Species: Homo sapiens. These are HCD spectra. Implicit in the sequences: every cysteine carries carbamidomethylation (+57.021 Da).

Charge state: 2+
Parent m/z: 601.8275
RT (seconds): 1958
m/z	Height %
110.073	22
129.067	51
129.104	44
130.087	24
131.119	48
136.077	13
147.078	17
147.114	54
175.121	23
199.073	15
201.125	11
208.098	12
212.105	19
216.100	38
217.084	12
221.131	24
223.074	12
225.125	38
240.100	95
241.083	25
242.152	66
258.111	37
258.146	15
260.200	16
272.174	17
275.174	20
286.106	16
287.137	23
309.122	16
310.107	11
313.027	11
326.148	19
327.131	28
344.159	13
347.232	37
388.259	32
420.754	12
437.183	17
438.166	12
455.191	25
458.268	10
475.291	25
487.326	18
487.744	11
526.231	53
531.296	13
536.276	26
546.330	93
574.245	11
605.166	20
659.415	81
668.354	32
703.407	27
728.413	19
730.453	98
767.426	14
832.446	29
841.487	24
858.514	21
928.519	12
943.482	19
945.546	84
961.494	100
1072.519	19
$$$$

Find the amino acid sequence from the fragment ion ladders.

Precursor m/z = 601.8275, charge = 2+, neutral mass = 1201.640 Da.

The y ions, taken from the C-terminus, build up from water plus a proton (19.018):
y1 147.114: +128.096 = K
y2 260.200: +113.086 = L/I
y3 347.232: +87.032 = S
y4 475.291: +128.059 = Q
y5 546.330: +71.039 = A
y6 659.415: +113.085 = L/I
y7 730.453: +71.038 = A
y8 858.514: +128.061 = Q
y9 945.546: +87.032 = S
Remainder from the last y ion to MH+: 257.10 = possibly A + W, or C(+57.02) + P, or E + Q (order not shown)

Sequence with mass gaps: <257.10>SQALAQSLK. I and L are not distinguished.

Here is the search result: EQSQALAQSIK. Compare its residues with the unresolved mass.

The gap of 257.10 is EQ, calculated 257.101.
Calculated mass 1201.630 Da; observed 1201.640 Da.

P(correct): 0.99
Peak identities:
- y1-H2O, 129.104
- y1-NH3, 130.087
- y1, 147.114
- int SI, 201.125
- int QS, 216.100
- b2-H2O, 240.100
- b2-NH3, 241.083
- b2, 258.111
- y2, 260.200
- int SQA, 287.137
- int QSQ-H2O, 326.148
- b3-H2O, 327.131
- int QSQ, 344.159
- y3, 347.232
- y8-H2O++, 420.754
- b4-H2O, 455.191
- y4-NH3, 458.268
- y4, 475.291
- b5-H2O, 526.231
- y5, 546.330
- y6, 659.415
- y7, 730.453
- y8-NH3, 841.487
- y8, 858.514
- y9-NH3, 928.519
- y9, 945.546